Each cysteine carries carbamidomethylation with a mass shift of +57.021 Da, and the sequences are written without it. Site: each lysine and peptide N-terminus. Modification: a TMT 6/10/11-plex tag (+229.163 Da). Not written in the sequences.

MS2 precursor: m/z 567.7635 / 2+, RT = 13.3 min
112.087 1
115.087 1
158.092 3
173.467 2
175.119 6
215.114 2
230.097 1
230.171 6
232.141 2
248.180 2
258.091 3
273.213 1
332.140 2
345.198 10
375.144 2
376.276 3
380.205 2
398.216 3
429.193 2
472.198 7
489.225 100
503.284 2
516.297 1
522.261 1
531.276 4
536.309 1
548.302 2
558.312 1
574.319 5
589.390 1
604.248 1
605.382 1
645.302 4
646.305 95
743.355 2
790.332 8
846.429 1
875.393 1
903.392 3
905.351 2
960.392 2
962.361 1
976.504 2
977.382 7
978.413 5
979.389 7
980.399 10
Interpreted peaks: 175.119: y(1) +R, 232.141: y(2) +G, 489.225: y(4) +PC, 604.248: y(5) +D, 790.332: y(6) +W, 345.198: b(1) +D, 531.276: b(2) +W, 646.305: b(3) +D, 743.355: b(4) +P, 903.392: b(5) +C, 158.092: y(1)-NH3, 215.114: y(2)-NH3, 375.144: y(3)-NH3, 472.198: y(4)-NH3, 503.284: a(2), 875.393: a(5), 230.097: PC-CO internal, 258.091: PC internal, 112.087: R-NH3 immonium, 230.171: whole tag
Possible peptides:
#1 DWDPCGR (99%)
Chemical formula: C45[13C]4H72N13[15N]O15S; Error: -0.2 ppm; Share of listed intensity explained: 78%; Backbone bonds with an ion: 6 of 6; Protein match: Macrocin O-methyltransferase (CHLRE_09g417350v5, A0A2K3DG47); Position in protein: 121-127; Organism: Chlamydomonas reinhardtii; Neutral mass: 1133.512 Da; Order not fixed by the main ion series: none

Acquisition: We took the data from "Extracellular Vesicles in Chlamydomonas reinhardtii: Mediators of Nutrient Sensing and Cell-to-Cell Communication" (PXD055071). The sample material stems from Chlamydomonas reinhardtii. The study examines extracellular vesicles released by the green microalga Chlamydomonas reinhardtii at different growth stages and under nitrogen depletion. EV proteomes were compared across logarithmic growth, nitrogen depletion and plateau (stationary) stage cultures, each in triplicate. The sample: material: extracellular vesicles from culture medium. The enzyme used for digestion was trypsin. The instrument was Orbitrap Fusion, and the fragmentation method was HCD.